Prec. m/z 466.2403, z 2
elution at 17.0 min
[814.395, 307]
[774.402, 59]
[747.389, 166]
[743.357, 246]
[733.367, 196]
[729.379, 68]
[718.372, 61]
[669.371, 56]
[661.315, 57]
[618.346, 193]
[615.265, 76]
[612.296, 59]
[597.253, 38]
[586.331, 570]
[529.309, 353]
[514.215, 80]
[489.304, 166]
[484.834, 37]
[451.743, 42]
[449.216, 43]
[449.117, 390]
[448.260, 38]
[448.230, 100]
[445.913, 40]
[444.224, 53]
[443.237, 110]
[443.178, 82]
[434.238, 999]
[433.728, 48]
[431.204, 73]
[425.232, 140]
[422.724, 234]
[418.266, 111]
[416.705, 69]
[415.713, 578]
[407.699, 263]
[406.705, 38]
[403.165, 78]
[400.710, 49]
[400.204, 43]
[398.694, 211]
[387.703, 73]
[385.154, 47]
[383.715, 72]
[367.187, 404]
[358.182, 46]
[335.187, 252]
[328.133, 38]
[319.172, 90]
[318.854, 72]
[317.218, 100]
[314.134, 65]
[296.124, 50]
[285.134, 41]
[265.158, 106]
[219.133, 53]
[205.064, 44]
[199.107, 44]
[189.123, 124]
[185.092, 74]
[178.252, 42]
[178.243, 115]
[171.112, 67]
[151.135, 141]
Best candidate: SPEEATKAV (confidence 99%)
Modifications: none
Chemical formula: C39H66N10O16
Calculated mass: 930.4658 Da
Mass error: +0.2 ppm
Share of listed intensity explained: 31%
Bond coverage: 8 of 8
Measured neutral mass: 930.466 Da
Order taken from the database: none
Fragment ions: y2-H2O = 171.112, b2 = 185.092, y2 = 189.123, b3-H2O = 296.124, b3 = 314.134, y3 = 317.218, b8-H2O^2+ = 398.694, b8^2+ = 407.699, y4 = 418.266, y8^2+ = 422.724, b4 = 443.178, y5 = 489.304, b5 = 514.215, b6-H2O = 597.253, b6 = 615.265, y6 = 618.346, y7-H2O = 729.379, b7 = 743.357, y7 = 747.389, b8 = 814.395
Probably mixed in: TPM[+15.9949]GPGRTV, charge 2, m/z 466.24; its peaks: b2 = 199.107, y2 = 219.133, b4 = 403.165, y5 = 529.309, y6 = 586.331, y7 = 733.367

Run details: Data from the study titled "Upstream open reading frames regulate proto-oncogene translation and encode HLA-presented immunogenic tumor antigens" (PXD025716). Source organism: Homo sapiens. Sample details: material: CD34-enriched hematopoietic progenitor cells from mobilized blood; clinical group: benign (no hematological malignancy); extract: HLA class I peptides (W6/32 immunoaffinity); method: nano-LC-MS/MS, Orbitrap Fusion Lumos, CID, positive. Sample preparation did not include digestion with a protease. Fragment ions were generated by CID.